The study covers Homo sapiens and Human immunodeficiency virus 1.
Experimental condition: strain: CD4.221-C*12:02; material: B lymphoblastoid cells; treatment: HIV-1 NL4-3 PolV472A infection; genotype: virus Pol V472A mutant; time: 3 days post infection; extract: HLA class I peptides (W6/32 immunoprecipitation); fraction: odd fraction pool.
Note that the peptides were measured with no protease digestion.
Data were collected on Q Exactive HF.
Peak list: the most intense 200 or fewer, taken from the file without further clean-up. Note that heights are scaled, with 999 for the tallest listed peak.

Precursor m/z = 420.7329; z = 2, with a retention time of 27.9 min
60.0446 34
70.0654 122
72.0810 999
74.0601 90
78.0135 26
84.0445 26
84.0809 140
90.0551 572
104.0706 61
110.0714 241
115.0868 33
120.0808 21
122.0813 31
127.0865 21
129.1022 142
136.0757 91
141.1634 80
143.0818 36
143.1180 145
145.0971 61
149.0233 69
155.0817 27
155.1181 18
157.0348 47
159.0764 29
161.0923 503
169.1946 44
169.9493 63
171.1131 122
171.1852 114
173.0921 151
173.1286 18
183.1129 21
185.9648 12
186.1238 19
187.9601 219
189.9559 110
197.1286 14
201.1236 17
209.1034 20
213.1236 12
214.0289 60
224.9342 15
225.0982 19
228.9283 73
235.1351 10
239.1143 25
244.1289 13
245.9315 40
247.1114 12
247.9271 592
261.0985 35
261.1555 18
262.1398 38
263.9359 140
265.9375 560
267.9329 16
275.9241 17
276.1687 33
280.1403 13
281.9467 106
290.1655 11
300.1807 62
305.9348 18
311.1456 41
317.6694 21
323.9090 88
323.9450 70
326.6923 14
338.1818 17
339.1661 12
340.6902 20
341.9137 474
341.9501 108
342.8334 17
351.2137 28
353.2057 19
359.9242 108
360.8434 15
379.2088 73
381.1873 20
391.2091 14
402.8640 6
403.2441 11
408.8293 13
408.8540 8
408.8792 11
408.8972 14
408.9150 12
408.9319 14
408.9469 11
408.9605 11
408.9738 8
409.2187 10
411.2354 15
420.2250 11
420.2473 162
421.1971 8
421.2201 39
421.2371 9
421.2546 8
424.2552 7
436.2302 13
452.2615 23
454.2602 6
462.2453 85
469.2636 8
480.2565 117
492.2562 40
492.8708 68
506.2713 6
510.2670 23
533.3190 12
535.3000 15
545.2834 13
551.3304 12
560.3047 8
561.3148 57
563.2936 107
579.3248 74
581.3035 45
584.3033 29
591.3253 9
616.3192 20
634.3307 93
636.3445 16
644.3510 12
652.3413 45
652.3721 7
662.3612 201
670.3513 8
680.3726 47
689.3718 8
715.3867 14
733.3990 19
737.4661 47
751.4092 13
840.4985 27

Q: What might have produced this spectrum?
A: VAAHTVTAA (99%)

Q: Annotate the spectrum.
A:
72.08: immonium V
74.06: immonium T
90.06: y1
110.07: immonium H
143.08: y2-H2O
143.12: a2
161.09: y2
171.11: b2
244.13: y3-H2O
262.14: y3
280.14: int. AAH
290.17: b6 2+
338.18: int. HTV
340.69: b7 2+
351.21: a4
379.21: b4
381.19: int. AAHT
409.22: int. AHTV
452.26: a5
462.25: b5-H2O
480.26: b5
551.33: a6
561.31: b6-H2O
579.32: b6
581.30: y6-H2O
652.34: y7-H2O
662.36: b7-H2O
670.35: y7
680.37: b7
733.40: b8-H2O
751.41: b8

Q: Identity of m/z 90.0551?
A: The peak at m/z 90.0551 comes from y1, that is, the last residue (A), charge 1+.

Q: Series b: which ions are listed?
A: b2, b4, b5, b6, b7 and b8.